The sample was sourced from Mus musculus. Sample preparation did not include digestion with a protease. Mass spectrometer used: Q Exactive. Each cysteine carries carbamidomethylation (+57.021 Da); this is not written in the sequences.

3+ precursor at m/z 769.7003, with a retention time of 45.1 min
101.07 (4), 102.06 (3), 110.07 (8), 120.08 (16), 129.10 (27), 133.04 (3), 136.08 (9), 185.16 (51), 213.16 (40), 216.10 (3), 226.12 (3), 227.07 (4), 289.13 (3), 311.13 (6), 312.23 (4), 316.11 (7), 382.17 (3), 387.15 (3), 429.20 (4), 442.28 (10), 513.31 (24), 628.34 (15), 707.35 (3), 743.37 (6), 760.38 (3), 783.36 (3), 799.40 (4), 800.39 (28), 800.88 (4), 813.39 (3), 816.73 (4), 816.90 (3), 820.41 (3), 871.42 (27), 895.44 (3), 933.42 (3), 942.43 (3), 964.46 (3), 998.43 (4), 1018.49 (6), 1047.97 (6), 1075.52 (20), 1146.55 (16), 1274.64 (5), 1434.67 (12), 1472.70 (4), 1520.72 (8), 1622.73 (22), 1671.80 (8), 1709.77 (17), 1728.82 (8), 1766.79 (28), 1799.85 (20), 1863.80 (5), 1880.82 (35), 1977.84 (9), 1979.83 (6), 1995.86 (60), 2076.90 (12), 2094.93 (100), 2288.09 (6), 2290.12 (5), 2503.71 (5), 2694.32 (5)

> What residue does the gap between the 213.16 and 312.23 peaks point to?
The spacing comes out at 99.07. That corresponds to valine (V), residue mass 99.07.

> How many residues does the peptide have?
Length: 23 residues.

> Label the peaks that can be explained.
mz,ion
442.28,y4
513.31,y5
628.34,y6
743.37,y7
800.39,y8
871.42,y9
1018.49,y10
1075.52,y11
1146.55,y12
1274.64,y13
1434.67,y14
783.36,y15^2
1622.73,y16
1709.77,y17
1766.79,y18
1880.82,y19
1995.86,y20
998.43,y20^2
2094.93,y21
1047.97,y21^2
213.16,b2
312.23,b3
933.42,b19^2
1863.80,y19-NH3
1977.84,y20-H2O
2076.90,y21-H2O
185.16,a2
289.13,CK internal
120.08,immonium F
133.04,immonium C(cam)

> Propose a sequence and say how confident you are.
LVVDNGSGMCKAGFAGDDAPRAV
Confidence: 99%
Competing matches: none

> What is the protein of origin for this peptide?
Actin, cytoplasmic 1 (Actb, P60710), residues 8 to 30.

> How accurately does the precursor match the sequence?
Since the calculated m/z is 769.7001, the error works out to +0.3 ppm.

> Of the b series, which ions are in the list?
b2, b3 and b19.